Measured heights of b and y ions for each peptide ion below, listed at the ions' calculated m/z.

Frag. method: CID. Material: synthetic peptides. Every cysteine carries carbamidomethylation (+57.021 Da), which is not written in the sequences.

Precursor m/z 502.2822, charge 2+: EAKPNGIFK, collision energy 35
• 147.113:424 "y1"
• 201.087:179 "b2"
• 232.647:56 "y4(2+)"
• 270.642:53 "b5(2+)"
• 294.181:1598 "y2"
• 299.153:33 "b6(2+)"
• 329.182:414 "b3"
• 338.195:288 "y6(2+)"
• 402.242:2104 "y7(2+)"
• 407.265:100 "y3"
• 426.235:103 "b4"
• 437.761:7489 "y8(2+)"
• 464.287:161 "y4"
• 578.330:140 "y5"
• 597.299:66 "b6"
• 675.382:9999 "y6"
• 710.383:373 "b7"
• 803.477:677 "y7"
• 857.452:1046 "b8"
• 874.515:220 "y8"

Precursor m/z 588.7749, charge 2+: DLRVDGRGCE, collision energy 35
• 229.118:36 "b2"
• 300.161:5 "b5(2+)"
• 308.091:46 "y2"
• 347.135:17 "y6(2+)"
• 365.113:31 "y3"
• 385.219:148 "b3"
• 396.669:14 "y7(2+)"
• 406.722:155 "b7(2+)"
• 435.233:67 "b8(2+)"
• 474.719:212 "y8(2+)"
• 484.288:777 "b4"
• 515.248:278 "b9(2+)"
• 521.214:33 "y4"
• 531.261:9999 "y9(2+)"
• 578.235:1594 "y5"
• 599.315:988 "b5"
• 656.336:29 "b6"
• 693.262:330 "y6"
• 792.331:360 "y7"
• 812.437:15 "b7"
• 869.459:6 "b8"
• 948.432:3 "y8"
• 1029.489:21 "b9"
• 1061.516:1 "y9"

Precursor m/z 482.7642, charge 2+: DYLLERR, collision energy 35
• 175.119:478 "y1"
• 279.098:596 "b2"
• 287.177:105 "y4(2+)"
• 331.220:1633 "y2"
• 343.719:296 "y5(2+)"
• 392.182:699 "b3"
• 395.708:3 "b6(2+)"
• 425.251:9999 "y6(2+)"
• 460.263:154 "y3"
• 505.266:259 "b4"
• 573.347:205 "y4"
• 634.308:403 "b5"
• 686.431:77 "y5"
• 790.409:446 "b6"